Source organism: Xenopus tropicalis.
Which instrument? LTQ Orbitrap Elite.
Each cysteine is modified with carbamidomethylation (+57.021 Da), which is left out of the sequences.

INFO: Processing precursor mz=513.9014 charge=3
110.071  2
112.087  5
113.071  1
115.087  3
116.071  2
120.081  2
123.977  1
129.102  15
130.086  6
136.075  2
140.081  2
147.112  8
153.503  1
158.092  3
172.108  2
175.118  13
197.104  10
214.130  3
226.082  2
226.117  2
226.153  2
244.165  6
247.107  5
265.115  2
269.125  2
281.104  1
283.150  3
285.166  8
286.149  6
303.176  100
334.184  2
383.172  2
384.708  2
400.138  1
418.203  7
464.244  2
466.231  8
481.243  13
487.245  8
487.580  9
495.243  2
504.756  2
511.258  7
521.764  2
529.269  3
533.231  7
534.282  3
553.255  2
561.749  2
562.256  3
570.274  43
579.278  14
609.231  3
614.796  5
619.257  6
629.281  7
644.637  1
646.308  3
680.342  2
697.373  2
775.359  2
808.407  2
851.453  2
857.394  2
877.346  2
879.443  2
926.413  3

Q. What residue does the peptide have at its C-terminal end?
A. R = arginine.

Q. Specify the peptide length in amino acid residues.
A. It has 12 residues.

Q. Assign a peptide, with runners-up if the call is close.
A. GRS(+79.97)LDRELDDQR, secure, 99%

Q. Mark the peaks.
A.
* 303.176 = y(2)
* 570.274 = b(10)-98^2
* 481.243 = precursor-98^3
* 175.118 = y(1)
* 197.104 = b(2)-17
* 466.231 = y(7)^2
* 285.166 = y(2)-18
* 511.258 = b(5)-98
* 418.203 = y(3)
* 629.281 = y(5)-17
* 533.231 = y(4)
* 286.149 = y(2)-17
* 619.257 = b(10)^2
* 112.087 = imm(R-17)
* 614.796 = y(10)-98^2
* 158.092 = y(1)-17
* 214.130 = b(2)
* 283.150 = b(3)-98
* 562.256 = b(9)^2 isotope
* 646.308 = y(5)
* 609.231 = b(5)
* 334.184 = b(6)-98^2
* 877.346 = b(7)-17
* 561.749 = b(9)^2
* 775.359 = y(6)
* 383.172 = b(6)^2